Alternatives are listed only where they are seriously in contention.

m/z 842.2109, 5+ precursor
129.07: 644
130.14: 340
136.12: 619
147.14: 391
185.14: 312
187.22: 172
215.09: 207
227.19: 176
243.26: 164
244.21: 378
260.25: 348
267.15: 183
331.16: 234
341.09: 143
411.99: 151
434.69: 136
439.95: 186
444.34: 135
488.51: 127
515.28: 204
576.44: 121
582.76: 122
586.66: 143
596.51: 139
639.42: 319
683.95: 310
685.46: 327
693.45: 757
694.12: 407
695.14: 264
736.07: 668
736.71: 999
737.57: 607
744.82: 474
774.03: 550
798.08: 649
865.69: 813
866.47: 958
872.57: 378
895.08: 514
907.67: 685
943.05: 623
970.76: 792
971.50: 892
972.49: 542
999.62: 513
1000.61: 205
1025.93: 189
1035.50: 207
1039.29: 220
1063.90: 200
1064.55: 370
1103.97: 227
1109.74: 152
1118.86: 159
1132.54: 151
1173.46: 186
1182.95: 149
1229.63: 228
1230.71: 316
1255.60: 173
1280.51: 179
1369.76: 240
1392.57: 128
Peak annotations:
m/z 147.14: y1
m/z 260.25: y2
m/z 331.16: y3
m/z 444.34: y4
m/z 515.28: y5
m/z 872.57: y8
m/z 1035.50: y9
m/z 1229.63: y11
m/z 736.71: y13^2+
m/z 907.67: y17^2+
m/z 943.05: y18^2+
m/z 999.62: y19^2+
m/z 1064.55: y20^2+
m/z 1132.54: y21^2+
m/z 865.69: b23^3+
m/z 129.07: y1-18
m/z 243.26: y2-17
m/z 1039.29: b9-18
m/z 1392.57: a12
m/z 1255.60: b34^3+ or a11
m/z 136.12: immonium Y
Candidate peptides: {"R[Deamidated]YCDQLSSCPEHALEPLHELAAEAANKGHYEDIALALK": 0.55, "RYCDQ[Deamidated]LSSCPEHALEPLHELAAEAANKGHYEDIALALK": 0.05}
Positional isomers that this scan does not fully resolve.

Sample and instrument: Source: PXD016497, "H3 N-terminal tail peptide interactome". Species sampled: Xenopus laevis. Sample conditions: material: egg extract; extract: biotinylated H3.3 N-terminal tail peptide pull-down, streptavidin beads. Proteins were cut into peptides with trypsin. The spectra come from Orbitrap Fusion, and fragmentation was by HCD. Fragment tolerance: 0.5 m/z.